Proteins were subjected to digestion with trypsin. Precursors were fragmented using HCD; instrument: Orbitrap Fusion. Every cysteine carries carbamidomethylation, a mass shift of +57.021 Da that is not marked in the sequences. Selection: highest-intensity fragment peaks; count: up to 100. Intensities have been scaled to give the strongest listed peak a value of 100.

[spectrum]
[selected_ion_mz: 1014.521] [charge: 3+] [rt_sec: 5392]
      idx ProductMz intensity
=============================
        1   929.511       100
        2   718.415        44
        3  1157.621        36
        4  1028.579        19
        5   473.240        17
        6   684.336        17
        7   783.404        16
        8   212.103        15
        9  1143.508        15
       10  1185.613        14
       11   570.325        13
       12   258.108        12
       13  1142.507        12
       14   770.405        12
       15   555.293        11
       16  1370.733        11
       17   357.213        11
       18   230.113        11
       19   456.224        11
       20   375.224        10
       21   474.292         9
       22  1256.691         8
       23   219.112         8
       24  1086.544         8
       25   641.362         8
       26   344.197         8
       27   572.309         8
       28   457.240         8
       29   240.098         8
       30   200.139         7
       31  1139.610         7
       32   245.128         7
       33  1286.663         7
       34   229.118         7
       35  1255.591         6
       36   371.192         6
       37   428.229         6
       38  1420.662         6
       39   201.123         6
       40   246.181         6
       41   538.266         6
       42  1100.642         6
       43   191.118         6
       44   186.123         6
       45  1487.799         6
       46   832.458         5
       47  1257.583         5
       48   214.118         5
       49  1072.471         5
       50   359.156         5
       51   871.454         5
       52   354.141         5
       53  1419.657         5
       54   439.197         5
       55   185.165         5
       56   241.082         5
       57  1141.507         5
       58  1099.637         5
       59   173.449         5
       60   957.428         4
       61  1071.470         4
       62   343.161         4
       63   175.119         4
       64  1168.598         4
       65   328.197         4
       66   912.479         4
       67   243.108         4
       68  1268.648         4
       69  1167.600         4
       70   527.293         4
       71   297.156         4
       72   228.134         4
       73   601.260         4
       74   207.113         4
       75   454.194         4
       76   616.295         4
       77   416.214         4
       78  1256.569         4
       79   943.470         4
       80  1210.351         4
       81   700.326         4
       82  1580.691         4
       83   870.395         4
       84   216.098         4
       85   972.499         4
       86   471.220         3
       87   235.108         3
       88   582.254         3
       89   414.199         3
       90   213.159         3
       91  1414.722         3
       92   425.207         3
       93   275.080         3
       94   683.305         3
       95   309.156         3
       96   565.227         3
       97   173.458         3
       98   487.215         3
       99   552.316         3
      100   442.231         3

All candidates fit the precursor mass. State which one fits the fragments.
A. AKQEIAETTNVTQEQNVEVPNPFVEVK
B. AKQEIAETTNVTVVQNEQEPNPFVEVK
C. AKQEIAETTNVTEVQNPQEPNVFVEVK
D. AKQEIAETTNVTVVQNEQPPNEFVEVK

Answer A: AKQEIAETTNVTQEQNVEVPNPFVEVK.

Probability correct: 99%
Fragment annotation:
- 186.123: internal-NV-CO
- 200.139: b2+
- 201.123: internal-VT
- 212.103: internal-PN
- 214.118: internal-NV
- 216.098: internal-TN
- 229.118: internal-VE
- 230.113: internal-TQ
- 240.098: internal-QE-H2O
- 243.108: internal-QN
- 245.128: internal-PF
- 246.181: y2+
- 258.108: internal-QE
- 309.156: internal-PNP
- 328.197: b3+
- 343.161: internal-NVE
- 344.197: internal-PFV
- 357.213: y3-H2O+
- 359.156: internal-TQE
- 371.192: internal-QEI
- 375.224: y3+
- 416.214: internal-TTNV
- 442.231: internal-QEIA
- 456.224: internal-PNPF
- 457.240: b4+
- 471.220: internal-EQNV
- 473.240: internal-PFVE
- 474.292: y4+
- 487.215: internal-TQEQ
- 552.316: b5-H2O+
- 555.293: internal-PNPFV
- 570.325: b5+
- 572.309: internal-PFVEV
- 641.362: b6+
- 684.336: internal-PNPFVE
- 718.415: y6+
- 770.405: b7+
- 832.458: y7+
- 871.454: b8+
- 912.479: y8-NH3+
- 929.511: y8+
- 972.499: b9+
- 1028.579: y9+
- 1086.544: b10+
- 1139.610: y10-H2O+
- 1157.621: y10+
- 1167.600: b11-H2O+
- 1168.598: b11-H2O+ 13C
- 1185.613: b11+
- 1256.691: y11+
- 1268.648: b12-H2O+
- 1286.663: b12+
- 1370.733: y12+
- 1414.722: b13+